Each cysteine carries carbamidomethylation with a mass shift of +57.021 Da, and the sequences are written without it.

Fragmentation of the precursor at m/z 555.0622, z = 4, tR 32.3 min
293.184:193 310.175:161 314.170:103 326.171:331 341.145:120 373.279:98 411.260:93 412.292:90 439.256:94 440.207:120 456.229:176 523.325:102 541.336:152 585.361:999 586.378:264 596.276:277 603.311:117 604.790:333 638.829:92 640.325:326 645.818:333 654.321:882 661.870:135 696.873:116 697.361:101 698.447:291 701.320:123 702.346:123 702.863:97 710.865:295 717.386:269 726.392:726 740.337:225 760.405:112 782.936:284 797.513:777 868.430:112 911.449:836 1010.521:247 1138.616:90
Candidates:
1. FGPHSDVKPENVIVLPDLLK | fairly confident
Formula: C103H165N25O29
Precursor mass error: -0.4 ppm
Source protein: Protein kinase domain protein (MXAN_2077, Q1DAL7)
Precursor neutral mass: 2216.220 Da
Order taken from the database: F1-V7, P9-N11, P16-D17, L18-K20
Annotation: y5++ 293.184, internal LPD 326.171, internal PEN 341.145, y3 373.279, internal LPDL 439.256, y5 585.361, b11-NH3++ 596.276, b11++ 604.790, b12-NH3++ 645.818, b12++ 654.321, y6 698.447, b13-NH3++ 702.346, b13++ 710.865, b7 740.337, b14++ 760.405, y7 797.513, b8 868.430

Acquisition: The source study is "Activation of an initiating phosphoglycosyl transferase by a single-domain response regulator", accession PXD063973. This sample is of Myxococcus xanthus DK 1622 origin. Recorded for this sample: strain: DK1622 background; material: cells. Cleavage enzyme: trypsin. Mass spectrometer Orbitrap Exploris 480, fragmentation HCD.